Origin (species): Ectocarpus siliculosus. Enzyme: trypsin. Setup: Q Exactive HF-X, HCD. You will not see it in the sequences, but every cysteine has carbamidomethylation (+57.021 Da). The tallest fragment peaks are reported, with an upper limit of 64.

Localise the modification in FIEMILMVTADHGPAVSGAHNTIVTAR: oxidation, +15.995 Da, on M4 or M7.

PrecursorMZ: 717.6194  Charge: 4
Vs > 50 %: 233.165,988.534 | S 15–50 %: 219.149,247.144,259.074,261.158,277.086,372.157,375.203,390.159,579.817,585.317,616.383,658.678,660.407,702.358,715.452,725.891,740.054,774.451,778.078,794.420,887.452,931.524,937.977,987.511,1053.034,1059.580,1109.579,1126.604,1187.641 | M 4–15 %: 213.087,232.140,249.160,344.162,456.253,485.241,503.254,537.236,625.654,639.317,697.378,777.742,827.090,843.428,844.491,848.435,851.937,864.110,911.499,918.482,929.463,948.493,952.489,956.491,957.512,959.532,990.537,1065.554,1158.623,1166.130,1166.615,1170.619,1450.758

The modified residue is M4: FIEM(ox)ILMVTADHGPAVSGAHNTIVTAR. Compatible with y_21^3 at 702.358, y_22^3 at 740.054 and y_21^2 at 1053.034: M4. Not compatible: M7.

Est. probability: 99%
Ion assignments: 660.407 y_6; 774.451 y_7; 911.499 y_8; 456.253 y_8^2; 1126.604 y_11; 697.378 y_14^2; 1450.758 y_15; 725.891 y_15^2; 794.420 y_16^2; 851.937 y_17^2; 887.452 y_18^2; 937.977 y_19^2; 625.654 y_19^3; 987.511 y_20^2; 658.678 y_20^3; 1053.034 y_21^2; 702.358 y_21^3; 1109.579 y_22^2; 740.054 y_22^3; 1166.130 y_23^2; 777.742 y_23^3; 261.158 b_2; 537.236 b_4; 843.428 y_17-NH3^2; 929.463 y_19-NH3^2; 233.165 a_2; 956.491 prec^3; 259.074 internal EM(ox)-H2O; 277.086 internal EM(ox); 503.254 internal IEM(ox)I; 778.078 y_23^3 M+1
Likely co-fragmented peptide: FVQAGSEVSALLGR [z=2] - 232.140 y_2; 247.144 b_2; 375.203 b_3; 844.491 y_8; 931.524 y_9; 1059.580 y_11; 1187.641 y_12